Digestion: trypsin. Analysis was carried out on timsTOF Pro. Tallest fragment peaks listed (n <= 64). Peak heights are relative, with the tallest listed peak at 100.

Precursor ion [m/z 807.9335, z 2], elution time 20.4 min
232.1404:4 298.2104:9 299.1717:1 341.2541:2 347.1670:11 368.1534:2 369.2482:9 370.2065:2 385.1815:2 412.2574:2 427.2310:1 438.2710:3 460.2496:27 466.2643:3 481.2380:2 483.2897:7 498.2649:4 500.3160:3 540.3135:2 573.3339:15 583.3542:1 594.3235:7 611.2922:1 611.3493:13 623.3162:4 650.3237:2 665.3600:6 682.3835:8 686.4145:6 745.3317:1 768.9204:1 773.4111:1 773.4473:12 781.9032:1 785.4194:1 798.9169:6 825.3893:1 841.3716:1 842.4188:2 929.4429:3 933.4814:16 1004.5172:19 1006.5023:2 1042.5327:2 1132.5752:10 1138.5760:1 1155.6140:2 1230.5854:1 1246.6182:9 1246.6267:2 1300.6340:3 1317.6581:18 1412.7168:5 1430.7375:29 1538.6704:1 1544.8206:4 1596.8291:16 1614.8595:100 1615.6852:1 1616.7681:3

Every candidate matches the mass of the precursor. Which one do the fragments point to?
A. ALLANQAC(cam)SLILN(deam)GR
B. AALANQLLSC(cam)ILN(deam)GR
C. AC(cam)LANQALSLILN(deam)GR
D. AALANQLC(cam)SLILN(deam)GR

Answer: A

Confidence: high
Peak annotations:
y2: 232.1404
y3: 347.1670
y4: 460.2496
y5: 573.3339
y6: 686.4145
y7: 773.4473
y8: 933.4814
y9: 1004.5172
y10: 1132.5752
y11: 1246.6182
y12: 1317.6581
y13: 1430.7375
b3: 298.2104
b4: 369.2482
b5: 483.2897
b6: 611.3493
b7: 682.3835
b8: 842.4188
b9: 929.4429
b10: 1042.5327
b11: 1155.6140
y12-NH3: 1300.6340
y12-H2O^2+: 650.3237
y13-H2O: 1412.7168
b5-NH3: 466.2643
b6-NH3: 594.3235
b7-NH3: 665.3600
b8-NH3: 825.3893
b11-NH3: 1138.5760
a4: 341.2541
a6: 583.3542
precursor: 1614.8595
LAN internal: 299.1717
ANQA internal: 385.1815
LLAN internal: 412.2574
LANQ internal: 427.2310